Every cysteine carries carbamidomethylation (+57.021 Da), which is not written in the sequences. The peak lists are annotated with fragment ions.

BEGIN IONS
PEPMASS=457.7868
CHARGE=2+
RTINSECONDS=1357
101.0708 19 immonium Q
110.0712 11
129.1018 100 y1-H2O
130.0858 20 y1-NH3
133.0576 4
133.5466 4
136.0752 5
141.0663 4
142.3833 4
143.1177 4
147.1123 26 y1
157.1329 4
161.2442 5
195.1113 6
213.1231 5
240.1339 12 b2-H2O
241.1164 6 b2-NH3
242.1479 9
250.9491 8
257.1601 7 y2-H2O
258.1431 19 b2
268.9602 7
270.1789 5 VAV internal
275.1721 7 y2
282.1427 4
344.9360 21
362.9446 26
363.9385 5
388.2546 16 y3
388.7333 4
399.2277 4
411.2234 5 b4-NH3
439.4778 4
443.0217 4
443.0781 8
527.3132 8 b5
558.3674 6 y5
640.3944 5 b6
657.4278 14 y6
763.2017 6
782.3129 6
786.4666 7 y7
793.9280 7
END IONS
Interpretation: KEVAVLQK
Estimated probability: 0.99
Modifications: none; Molecular formula: C41H75N11O12; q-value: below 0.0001; Neutral mass: 913.559 Da; Order not shown by the fragments: A4-V5

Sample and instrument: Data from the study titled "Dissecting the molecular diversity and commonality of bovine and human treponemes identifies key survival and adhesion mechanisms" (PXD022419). Experimental condition: material: cell pellet. enzyme=trypsin. The experiment used Q Exactive as its mass spectrometer.